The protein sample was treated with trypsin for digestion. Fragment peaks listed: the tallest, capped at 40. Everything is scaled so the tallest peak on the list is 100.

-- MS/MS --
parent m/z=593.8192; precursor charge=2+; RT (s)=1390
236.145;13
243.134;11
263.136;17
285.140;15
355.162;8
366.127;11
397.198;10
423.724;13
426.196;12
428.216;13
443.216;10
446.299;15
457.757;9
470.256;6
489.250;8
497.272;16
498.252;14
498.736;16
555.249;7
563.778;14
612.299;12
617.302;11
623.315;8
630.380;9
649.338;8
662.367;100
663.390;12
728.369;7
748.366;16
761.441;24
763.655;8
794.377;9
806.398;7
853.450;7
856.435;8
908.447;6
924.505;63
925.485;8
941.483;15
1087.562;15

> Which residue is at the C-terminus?
K = lysine.

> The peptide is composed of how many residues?
10 residues long.

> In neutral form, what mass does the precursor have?
Computed: 1185.624 Da. Method: (m/z − 1.00728) × 2.

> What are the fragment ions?
446.299 [y4], 662.367 [y6 +SE], 761.441 [y7 +V], 924.505 [y8 +Y], 1087.562 [y9 +Y], 263.136 [b2 +VY], 426.196 [b3 +Y], 612.299 [b5 +VS]

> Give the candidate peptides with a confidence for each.
VYYVSESLVK [very high, 99%]

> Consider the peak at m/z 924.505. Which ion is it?
That peak, m/z 924.505, is y8: the last 8 residues (YVSESLVK), charge 1+.

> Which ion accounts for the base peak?
m/z 662.367 is y6: the last 6 residues (SESLVK), charge 1+.